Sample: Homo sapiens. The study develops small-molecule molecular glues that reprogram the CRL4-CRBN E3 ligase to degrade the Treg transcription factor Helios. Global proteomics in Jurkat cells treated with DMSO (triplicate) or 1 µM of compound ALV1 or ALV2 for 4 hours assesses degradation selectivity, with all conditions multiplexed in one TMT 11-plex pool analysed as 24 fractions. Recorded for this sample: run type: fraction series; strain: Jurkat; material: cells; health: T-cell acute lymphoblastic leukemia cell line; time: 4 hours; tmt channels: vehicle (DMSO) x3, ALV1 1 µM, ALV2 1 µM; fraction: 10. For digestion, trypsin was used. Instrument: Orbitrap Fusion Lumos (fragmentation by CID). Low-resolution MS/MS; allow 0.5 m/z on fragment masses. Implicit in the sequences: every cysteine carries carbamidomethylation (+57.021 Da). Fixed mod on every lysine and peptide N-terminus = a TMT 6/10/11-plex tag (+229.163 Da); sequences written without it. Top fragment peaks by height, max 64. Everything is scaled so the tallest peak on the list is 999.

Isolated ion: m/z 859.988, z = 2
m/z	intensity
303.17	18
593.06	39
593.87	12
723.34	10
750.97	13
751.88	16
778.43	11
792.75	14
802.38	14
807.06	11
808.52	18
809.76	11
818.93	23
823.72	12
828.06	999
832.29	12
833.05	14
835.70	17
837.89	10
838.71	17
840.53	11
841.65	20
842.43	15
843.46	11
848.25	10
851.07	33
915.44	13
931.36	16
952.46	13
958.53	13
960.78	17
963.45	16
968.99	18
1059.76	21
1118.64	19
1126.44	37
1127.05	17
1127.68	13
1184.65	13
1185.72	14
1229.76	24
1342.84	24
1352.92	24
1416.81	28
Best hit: M[Oxidation]LGLTVSLIQDAGR 90%
Chemical formula: C71[13C]4H132N19[15N]O23S; Theoretical neutral mass: 1717.9599 Da; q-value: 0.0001; Protein match: Peptidyl-tRNA hydrolase 2, mitochondrial (PTRH2, Q9Y3E5); Residues the ladder does not order: G3-L4, T5-D11, A12-R14
Assignments: precursor-H2O(2+) (851.07); b11 (1416.81); y12 (1229.76); y13 (1342.84); y10 (1059.76); y8-H2O (841.65)